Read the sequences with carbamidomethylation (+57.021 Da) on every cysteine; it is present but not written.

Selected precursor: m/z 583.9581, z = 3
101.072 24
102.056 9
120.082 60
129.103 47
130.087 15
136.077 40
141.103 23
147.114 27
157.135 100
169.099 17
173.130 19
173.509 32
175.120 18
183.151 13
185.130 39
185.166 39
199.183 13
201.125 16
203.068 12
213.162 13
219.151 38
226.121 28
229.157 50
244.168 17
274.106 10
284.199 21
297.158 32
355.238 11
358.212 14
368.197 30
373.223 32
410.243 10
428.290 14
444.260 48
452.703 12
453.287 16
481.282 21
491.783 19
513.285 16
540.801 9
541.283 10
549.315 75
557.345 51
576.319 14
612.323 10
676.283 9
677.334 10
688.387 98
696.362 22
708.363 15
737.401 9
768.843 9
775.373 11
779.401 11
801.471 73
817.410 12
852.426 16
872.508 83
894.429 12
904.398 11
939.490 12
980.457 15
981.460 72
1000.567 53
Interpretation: LSPEDAHVLNNSYYK, toss-up, 60%
Measured neutral mass: 1748.852 Da
Fragment ions:
101.072 24 unknown
102.056 9 imm. E
120.082 60 unknown
129.103 47 y(1)-H2O
130.087 15 y(1)-NH3
136.077 40 imm. Y
141.103 23 unknown
147.114 27 y(1)
157.135 100 unknown
169.099 17 unknown
173.130 19 a(2)
173.509 32 unknown
175.120 18 unknown
183.151 13 unknown
185.130 39 unknown
185.166 39 unknown
199.183 13 unknown
201.125 16 b(2)
203.068 12 unknown
213.162 13 unknown
219.151 38 unknown
226.121 28 unknown
229.157 50 unknown
244.168 17 unknown
274.106 10 unknown
284.199 21 unknown
297.158 32 unknown
355.238 11 unknown
358.212 14 unknown
368.197 30 unknown
373.223 32 unknown
410.243 10 unknown
428.290 14 unknown
444.260 48 unknown
452.703 12 unknown
453.287 16 unknown
481.282 21 unknown
491.783 19 unknown
513.285 16 unknown
540.801 9 unknown
541.283 10 unknown
549.315 75 unknown
557.345 51 unknown
576.319 14 unknown
612.323 10 unknown
676.283 9 unknown
677.334 10 unknown
688.387 98 unknown
696.362 22 unknown
708.363 15 unknown
737.401 9 unknown
768.843 9 unknown
775.373 11 y(13)++
779.401 11 unknown
801.471 73 unknown
817.410 12 unknown
852.426 16 unknown
872.508 83 unknown
894.429 12 unknown
904.398 11 unknown
939.490 12 unknown
980.457 15 unknown
981.460 72 unknown
1000.567 53 unknown

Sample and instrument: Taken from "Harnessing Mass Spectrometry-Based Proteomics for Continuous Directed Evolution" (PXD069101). The analysed material came from Saccharomyces cerevisiae. Digestion: trypsin. Precursors were fragmented using HCD.